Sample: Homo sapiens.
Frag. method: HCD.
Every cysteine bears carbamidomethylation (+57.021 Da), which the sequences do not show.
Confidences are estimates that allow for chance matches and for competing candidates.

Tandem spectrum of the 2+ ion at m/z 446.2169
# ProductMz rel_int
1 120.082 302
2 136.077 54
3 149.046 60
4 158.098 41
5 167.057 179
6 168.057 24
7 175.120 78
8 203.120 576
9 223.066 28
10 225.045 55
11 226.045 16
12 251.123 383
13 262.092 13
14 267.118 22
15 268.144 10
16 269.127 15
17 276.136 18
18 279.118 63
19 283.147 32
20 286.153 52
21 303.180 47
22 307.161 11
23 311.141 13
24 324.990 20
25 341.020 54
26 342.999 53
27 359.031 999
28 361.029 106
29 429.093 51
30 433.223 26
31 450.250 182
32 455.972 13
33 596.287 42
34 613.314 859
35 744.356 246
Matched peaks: 175.120 is y1, 303.180 is y2, 450.250 is y3, 613.314 is y4, 307.161 is y4²⁺, 744.356 is y5, 279.118 is b2, 286.153 is y2-NH3, 433.223 is y3-NH3, 596.287 is y4-NH3, 251.123 is a2, 276.136 is internal-FQ, 283.147 is internal-YF-CO, 311.141 is internal-YF, 120.082 is imm(F), 136.077 is imm(Y)
Peptide candidates: {"FMYFQR": "99%"}
Modifications: none; Theoretical neutral mass: 890.4109 Da; Error: +9.4 ppm; Bonds covered: 5 of 5; Observed mass: 890.419 Da; Stretches of unproven order: none